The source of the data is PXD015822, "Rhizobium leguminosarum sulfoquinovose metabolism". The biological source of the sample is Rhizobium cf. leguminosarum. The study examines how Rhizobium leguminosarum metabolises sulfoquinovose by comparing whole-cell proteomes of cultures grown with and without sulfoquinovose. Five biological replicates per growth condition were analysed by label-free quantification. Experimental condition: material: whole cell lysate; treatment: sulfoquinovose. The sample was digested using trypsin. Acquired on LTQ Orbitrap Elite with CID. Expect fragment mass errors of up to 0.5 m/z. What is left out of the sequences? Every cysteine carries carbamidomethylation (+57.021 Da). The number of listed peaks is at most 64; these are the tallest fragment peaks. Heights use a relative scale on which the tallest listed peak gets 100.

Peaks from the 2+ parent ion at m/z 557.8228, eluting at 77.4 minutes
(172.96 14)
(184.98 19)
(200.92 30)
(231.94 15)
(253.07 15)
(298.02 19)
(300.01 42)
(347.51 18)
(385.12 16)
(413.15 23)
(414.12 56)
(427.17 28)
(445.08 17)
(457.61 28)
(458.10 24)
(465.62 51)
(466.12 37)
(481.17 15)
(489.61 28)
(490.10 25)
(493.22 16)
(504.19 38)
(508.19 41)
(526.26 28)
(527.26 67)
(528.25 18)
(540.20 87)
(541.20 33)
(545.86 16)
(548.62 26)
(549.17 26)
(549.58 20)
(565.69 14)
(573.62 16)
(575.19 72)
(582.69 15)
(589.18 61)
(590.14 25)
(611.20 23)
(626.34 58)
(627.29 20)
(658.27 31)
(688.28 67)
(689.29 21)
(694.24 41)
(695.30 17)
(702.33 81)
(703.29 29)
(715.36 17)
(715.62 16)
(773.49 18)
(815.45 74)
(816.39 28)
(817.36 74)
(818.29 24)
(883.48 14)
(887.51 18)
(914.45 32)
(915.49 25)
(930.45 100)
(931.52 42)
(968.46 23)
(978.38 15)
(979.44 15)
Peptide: ALLELADELK, probability 0.95
PTMs: none; Intensity explained: 36%; Observed mass: 1113.631 Da
Annotation:
ion	m/z
y4	504.19
y5 +A	575.19
y6 +L	688.28
y7 +E	817.36
y8 +L	930.45
y8++	465.62
b2 +AL	184.98
b3 +L	298.02
b4 +E	427.17
b5 +L	540.20
b6 +A	611.20
b9 +DEL	968.46
prec-H2O++	548.62
b5 isotope	541.20
y6 isotope	689.29
y7 isotope	818.29
y8 isotope	931.52